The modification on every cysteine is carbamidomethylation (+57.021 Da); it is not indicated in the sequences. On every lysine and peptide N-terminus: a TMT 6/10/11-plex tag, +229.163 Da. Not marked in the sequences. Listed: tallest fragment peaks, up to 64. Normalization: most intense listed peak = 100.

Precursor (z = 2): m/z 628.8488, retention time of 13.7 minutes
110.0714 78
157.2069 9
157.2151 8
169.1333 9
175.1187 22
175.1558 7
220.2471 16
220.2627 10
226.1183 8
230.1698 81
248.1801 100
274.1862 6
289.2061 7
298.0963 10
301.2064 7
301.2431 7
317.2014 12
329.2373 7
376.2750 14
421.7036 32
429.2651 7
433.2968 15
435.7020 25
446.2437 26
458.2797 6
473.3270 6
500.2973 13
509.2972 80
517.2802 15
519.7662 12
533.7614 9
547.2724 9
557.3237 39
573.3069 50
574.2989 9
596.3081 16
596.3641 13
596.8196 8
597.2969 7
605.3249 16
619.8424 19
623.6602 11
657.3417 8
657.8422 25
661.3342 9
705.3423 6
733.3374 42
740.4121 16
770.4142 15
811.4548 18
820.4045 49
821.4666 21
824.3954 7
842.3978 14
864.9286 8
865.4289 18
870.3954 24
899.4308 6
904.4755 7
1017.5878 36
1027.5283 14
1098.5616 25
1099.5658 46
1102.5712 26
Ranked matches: {"SEAGSYGK": "90%"}
Modified residues: only the fixed ones | Molecular formula: C49[13C]8H91N11[15N]2O18 | Calculated monoisotopic mass: 1255.6814 Da | Mass error: +1.3 ppm | Intensity explained: 20% | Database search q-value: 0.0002 | Organism: Oceanidesulfovibrio marinus | Residues the ladder does not order: none
Fragment annotation:
whole tag 230.17
b_2 446.24
prec-H2O++ 619.84
y_6 811.45
y_5 740.41
y_2 433.30
b_3 517.28
y_1 376.28
y_3 596.36
b_1 317.20
b_5 661.33
b_4 574.30
b_6 824.40
a_1 289.21

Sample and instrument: Organism: Oceanidesulfovibrio marinus. The sample: run type: fraction series; strain: CS1; material: cells. The digesting enzyme was trypsin. Fragmentation: HCD; instrument: Q Exactive Plus.